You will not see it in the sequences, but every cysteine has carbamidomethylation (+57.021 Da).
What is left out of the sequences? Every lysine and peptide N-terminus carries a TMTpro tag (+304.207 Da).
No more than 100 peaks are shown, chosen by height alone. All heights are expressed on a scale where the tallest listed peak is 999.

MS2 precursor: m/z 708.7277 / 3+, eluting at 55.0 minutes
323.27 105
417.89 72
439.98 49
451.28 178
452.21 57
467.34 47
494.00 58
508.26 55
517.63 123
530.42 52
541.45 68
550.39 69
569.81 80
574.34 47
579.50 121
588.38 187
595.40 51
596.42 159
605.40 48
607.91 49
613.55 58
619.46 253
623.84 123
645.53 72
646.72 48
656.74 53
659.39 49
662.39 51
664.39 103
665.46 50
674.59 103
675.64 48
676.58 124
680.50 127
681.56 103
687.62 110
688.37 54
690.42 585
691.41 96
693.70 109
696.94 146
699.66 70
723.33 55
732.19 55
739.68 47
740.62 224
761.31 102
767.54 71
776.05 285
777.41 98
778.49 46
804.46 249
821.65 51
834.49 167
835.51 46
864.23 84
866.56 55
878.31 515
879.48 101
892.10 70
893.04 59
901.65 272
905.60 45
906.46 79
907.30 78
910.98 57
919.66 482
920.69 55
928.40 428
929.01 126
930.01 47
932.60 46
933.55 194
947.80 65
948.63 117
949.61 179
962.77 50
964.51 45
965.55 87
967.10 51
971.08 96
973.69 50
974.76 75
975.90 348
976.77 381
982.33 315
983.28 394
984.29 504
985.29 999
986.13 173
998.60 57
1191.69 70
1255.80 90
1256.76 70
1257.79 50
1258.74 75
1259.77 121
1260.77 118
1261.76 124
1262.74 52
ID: RDAATDVASRNDPK [probable]
PTMs: only the fixed ones | Elemental formula: C76[13C]14H152N24[15N]4O30 | Calculated mass: 2123.1580 Da | Share of listed intensity explained: 8% | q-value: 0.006 | From protein: Protein-glutamine gamma-glutamyltransferase E (TGM3, Q08188) | Location: 201-214
Matched peaks: 451.28 = y1, 777.41 = y4, 933.55 = y5, 517.63 = b7++, 1191.69 = b9, 674.59 = b10++, 619.46 = a3, 452.21 = y1 M+1, 778.49 = y4 M+1

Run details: Sample from Homo sapiens. The sample: material: retina (macular punch inferior to fovea); mixed in multiplex: post-mortem interval 12 h and 18 h, 7 donors; fraction: high pH fraction 28% acetonitrile. The sample was digested using trypsin. Fragmentation: CID; instrument: Orbitrap Eclipse. Low-resolution MS/MS; allow 0.5 m/z on fragment masses.